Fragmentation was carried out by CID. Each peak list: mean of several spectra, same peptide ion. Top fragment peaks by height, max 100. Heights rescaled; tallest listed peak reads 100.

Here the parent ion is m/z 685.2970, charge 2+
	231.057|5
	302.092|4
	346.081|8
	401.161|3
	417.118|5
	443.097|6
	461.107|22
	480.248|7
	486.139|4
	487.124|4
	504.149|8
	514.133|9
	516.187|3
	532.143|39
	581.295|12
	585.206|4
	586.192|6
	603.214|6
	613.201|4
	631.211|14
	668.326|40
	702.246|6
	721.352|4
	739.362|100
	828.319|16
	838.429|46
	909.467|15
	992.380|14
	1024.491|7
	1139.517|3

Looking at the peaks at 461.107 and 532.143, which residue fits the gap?
Here the gap is 71.036, a match for alanine (A) with its residue mass of 71.037.

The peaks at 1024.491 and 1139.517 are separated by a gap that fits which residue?
That is a gap of 115.026, so it matches aspartate (D) (residue mass 115.027).

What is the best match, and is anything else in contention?
DDDDAVASTFASR
Confidence: 0.99

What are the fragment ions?
  739.362 y7
  838.429 y8
  668.326 y6
  532.143 b5
  461.107 b4
  909.467 y9
  631.211 b6
  581.295 y5
  514.133 b5-H2O
  346.081 b3
  504.149 a5
  480.248 y4
  1024.491 y10
  702.246 b7
  443.097 b4-H2O
  603.214 a6
  417.118 internal-DDDA
  231.057 b2
  613.201 b6-H2O
  302.092 internal-DDA
  721.352 y7-H2O
  401.161 internal-DDAV
  1139.517 y11

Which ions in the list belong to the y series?
y4, y5, y6, y7, y8, y9, y10 and y11.

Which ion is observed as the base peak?
m/z 739.362 is labelled y7, which refers to the last 7 residues (ASTFASR), charge 1+.

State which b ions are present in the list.
b2, b3, b4, b5, b6 and b7.

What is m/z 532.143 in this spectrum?
The ion b5 accounts for m/z 532.143: the first 5 residues (DDDDA), charge 1+.